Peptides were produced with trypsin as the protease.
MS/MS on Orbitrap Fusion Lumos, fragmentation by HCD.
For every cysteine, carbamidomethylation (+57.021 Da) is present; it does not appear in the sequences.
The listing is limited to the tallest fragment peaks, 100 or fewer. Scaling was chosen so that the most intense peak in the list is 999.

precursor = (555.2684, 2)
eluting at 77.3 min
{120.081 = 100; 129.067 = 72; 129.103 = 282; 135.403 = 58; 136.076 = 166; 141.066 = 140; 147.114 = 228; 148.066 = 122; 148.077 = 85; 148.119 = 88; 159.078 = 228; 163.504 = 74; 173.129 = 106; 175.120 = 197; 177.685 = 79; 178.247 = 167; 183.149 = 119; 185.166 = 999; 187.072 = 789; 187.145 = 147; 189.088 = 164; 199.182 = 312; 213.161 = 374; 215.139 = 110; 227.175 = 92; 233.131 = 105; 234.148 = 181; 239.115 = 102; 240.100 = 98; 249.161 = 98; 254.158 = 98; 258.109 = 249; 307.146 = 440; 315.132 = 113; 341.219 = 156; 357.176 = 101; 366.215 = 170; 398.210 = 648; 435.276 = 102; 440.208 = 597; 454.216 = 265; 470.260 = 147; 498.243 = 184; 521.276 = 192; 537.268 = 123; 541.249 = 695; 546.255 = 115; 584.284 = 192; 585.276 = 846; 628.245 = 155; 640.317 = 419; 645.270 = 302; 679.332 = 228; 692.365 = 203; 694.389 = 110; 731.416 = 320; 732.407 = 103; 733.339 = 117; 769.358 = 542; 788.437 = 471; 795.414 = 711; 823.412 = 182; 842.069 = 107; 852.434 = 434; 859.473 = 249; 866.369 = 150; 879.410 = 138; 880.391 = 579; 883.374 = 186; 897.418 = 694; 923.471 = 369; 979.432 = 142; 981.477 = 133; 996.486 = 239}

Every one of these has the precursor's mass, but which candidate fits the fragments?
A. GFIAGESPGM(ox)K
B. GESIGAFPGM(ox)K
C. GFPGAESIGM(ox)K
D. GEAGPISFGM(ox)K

D. Matched b and y ions by option: 1 for A, 3 for B, 1 for C and 10 for D.

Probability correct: 99%
Assignments:
- 585.276: y5
- 187.072: b2
- 795.414: y7
- 398.210: y7 2+
- 788.437: y8-CH4SO
- 852.434: y8
- 923.471: y9
- 731.416: y7-CH4SO
- 129.103: y1-H2O
- 859.473: y9-CH4SO
- 258.109: b3
- 159.078: a2
- 147.114: y1
- 521.276: y5-CH4SO
- 498.243: y4
- 315.132: b4
- 120.081: Imm-F
- 240.100: b3-H2O
Probably mixed in: LVQEVSFCK (2+, m/z 555.29): b2 213.161, y2 307.146, b3 341.219, y3 454.216, b4 470.260, y4 541.249, y5 640.317, y6 769.358, y7 897.418, y8 996.486